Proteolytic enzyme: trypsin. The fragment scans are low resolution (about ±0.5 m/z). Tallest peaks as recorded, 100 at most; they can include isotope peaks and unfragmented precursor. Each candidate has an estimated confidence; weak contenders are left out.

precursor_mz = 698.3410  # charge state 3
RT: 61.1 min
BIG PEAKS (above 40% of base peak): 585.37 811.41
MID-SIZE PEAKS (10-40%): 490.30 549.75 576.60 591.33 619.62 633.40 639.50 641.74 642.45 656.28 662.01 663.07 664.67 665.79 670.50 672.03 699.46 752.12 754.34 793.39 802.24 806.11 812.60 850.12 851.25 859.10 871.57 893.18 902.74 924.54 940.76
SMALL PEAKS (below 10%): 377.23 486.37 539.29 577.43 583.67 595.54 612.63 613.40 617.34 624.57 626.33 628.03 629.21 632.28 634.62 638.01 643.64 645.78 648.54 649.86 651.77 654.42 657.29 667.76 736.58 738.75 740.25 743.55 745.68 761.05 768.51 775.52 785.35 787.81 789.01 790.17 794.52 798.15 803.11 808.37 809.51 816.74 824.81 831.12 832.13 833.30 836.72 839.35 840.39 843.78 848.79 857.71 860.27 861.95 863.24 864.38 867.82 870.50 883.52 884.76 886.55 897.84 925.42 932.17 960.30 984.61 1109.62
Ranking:
1) RDPDNAMALNALGYTLSDR (confidence 0.99)
Formula: C87H141N27O31S | Error: +0.2 ppm | Matched intensity: 41% | Cleavages seen: 9 of 18 | Measured neutral mass: 2092.001 Da | Stretches of unproven order: R1-A8, S17-R19
Annotated peaks:
y3 377.23
y4 490.30
b10^2+ 549.75
b11^2+ 585.37
y5 591.33
b12^2+ 641.74
b13^2+ 670.50
b14^2+ 752.12
y6 754.34
y7-18 or b15-18^2+ 793.39
y7 811.41
y7 M+1 812.60
b16-18^2+ 850.12
b16^2+ 859.10
b8 871.57
b17^2+ or y17-18^2+ 902.74
y8 924.54
y8 M+1 925.42
b9 984.61
y10 1109.62